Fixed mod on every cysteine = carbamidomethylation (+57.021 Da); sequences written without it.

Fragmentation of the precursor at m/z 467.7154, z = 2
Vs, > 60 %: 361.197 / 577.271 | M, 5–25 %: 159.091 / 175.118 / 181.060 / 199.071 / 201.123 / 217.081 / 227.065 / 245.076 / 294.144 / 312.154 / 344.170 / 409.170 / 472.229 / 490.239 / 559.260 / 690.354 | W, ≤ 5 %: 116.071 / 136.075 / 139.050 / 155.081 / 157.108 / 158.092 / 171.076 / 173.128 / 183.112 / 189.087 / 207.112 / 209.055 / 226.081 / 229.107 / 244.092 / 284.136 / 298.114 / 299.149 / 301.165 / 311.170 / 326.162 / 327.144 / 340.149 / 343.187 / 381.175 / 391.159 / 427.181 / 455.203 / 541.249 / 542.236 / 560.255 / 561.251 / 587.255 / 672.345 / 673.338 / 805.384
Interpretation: EN(deam)ISEWR
Assignment confidence: 99%
Other candidates: -
Chemical formula: C40H59N11O15
Calculated mass: 933.4192 Da
Precursor mass error: -3.2 ppm
Matched intensity: 76%
Backbone bonds with an ion: 6 of 6
From protein: Ribose-phosphate pyrophosphokinase 1 (PRPS1, P60891)
Protein positions: 157-163
Protein's organism: Homo sapiens
Measured neutral mass: 933.416 Da
Ion assignments: y1 +R at 175.12, y2 +W at 361.20, y3 +E at 490.24, y4 +S at 577.27, y5 +I at 690.35, y6 +N(deam) at 805.38, b2 +EN(deam) at 245.08, y1-H2O at 157.11, y1-NH3 at 158.09, y2-H2O at 343.19, y2-NH3 at 344.17, y3-H2O at 472.23, y4-H2O at 559.26, y5-H2O at 672.35, b2-H2O at 227.07, b3-H2O at 340.15, b4-H2O at 427.18, a2 at 217.08, internal IS-CO at 173.13, internal IS-H2O at 183.11, internal IS at 201.12, imm. W at 159.09

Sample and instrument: Derived from Homo sapiens. Cleavage enzyme: trypsin. Fragmented using HCD.